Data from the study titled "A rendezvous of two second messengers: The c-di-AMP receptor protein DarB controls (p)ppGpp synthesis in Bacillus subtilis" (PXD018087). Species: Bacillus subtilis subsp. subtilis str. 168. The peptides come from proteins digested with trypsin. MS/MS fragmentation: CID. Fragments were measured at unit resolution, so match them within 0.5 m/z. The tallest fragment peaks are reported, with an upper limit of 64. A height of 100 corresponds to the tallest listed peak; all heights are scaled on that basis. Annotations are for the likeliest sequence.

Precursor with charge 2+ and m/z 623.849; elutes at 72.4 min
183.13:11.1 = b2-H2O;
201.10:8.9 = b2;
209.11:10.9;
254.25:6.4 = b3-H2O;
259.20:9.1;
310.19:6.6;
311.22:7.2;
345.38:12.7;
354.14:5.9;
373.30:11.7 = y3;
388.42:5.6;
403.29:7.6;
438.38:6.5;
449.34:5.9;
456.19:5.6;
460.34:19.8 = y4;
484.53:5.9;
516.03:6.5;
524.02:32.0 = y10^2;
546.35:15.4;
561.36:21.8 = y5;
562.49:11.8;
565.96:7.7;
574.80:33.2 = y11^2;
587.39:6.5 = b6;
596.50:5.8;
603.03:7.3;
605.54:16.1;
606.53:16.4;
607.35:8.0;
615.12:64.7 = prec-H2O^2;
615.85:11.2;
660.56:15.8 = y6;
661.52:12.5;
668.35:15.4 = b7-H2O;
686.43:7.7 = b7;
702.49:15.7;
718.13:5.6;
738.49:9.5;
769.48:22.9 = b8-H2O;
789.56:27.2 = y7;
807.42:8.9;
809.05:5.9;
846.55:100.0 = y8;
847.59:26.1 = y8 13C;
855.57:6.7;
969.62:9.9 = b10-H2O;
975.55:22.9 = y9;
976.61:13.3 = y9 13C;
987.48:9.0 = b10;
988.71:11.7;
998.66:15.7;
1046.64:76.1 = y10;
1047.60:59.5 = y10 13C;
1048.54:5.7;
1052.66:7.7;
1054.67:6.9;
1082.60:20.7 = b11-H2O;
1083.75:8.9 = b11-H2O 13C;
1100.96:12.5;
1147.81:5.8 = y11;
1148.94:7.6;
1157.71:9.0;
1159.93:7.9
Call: VTAEGEVTSLLK (99%)
Matched intensity: 66%
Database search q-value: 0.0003
Source protein: Putative phage-related protein YobO (yobO, O34433)
Residues: 53-64
Organism: Bacillus subtilis
Measured neutral mass: 1245.683 Da
Order taken from the database: L11-K12